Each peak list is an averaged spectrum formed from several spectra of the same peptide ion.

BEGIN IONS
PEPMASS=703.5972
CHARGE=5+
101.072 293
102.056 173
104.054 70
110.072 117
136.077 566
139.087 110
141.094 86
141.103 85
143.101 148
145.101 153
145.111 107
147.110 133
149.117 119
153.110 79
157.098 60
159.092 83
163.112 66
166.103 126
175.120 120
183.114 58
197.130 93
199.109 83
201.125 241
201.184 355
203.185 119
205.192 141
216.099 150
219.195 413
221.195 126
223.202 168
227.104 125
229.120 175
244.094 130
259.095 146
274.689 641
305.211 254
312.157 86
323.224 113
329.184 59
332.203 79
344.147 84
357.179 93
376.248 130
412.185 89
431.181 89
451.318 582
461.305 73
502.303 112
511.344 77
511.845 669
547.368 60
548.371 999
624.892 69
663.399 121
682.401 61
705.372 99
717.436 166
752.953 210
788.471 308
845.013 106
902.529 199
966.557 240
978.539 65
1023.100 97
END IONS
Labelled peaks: 451.318 is y1 +K[iTRAQ8plex] | 548.371 is y2 +P | 274.689 is y2^2 | 663.399 is y3 +D | 332.203 is y3^2 | 978.539 is y6 +SN[Deamidated]L | 376.248 is b1 +[iTRAQ8plex]-A | 511.845 is b4^2 +TLK[iTRAQ8plex] | 624.892 is b6^2 +PE | 717.436 is b8^2 +GQ | 752.953 is b9^2 +A | 788.471 is b10^2 +A | 845.013 is b11^2 +L | 902.529 is b12^2 +D | 966.557 is b13^2 +Q | 1023.100 is b14^2 +L | 183.114 is internal LS-H2O | 199.109 is internal PE-CO | 201.125 is internal LS | 216.099 is internal SQ | 227.104 is internal PE | 229.120 is internal LD | 244.094 is internal DQ | 329.184 is internal SQL | 344.147 is internal N[Deamidated]LD | 357.179 is internal LDQ | 412.185 is internal PEGQ | 431.181 is internal SN[Deamidated]LD | 101.072 is imm Q | 102.056 is imm E | 136.077 is imm Y | 305.211 is tag ion
Hits:
- [iTRAQ8plex]-ATLK[iTRAQ8plex]PEGQAALDQLYSQLSN[Deamidated]LDPK[iTRAQ8plex], 99%
PTMs: an iTRAQ 8-plex tag on the N-terminus, an iTRAQ 8-plex tag on K4, deamidation on N20 and an iTRAQ 8-plex tag on K24; Formula: C135[13C]21H257N38[15N]3O49; Theoretical neutral mass: 3512.9494 Da; Order not fixed by the main ion series: T2-K4, P5-E6, G7-Q8, Y15-L18, S19-L21

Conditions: The sample material stems from Escherichia coli. Fragmentation by HCD.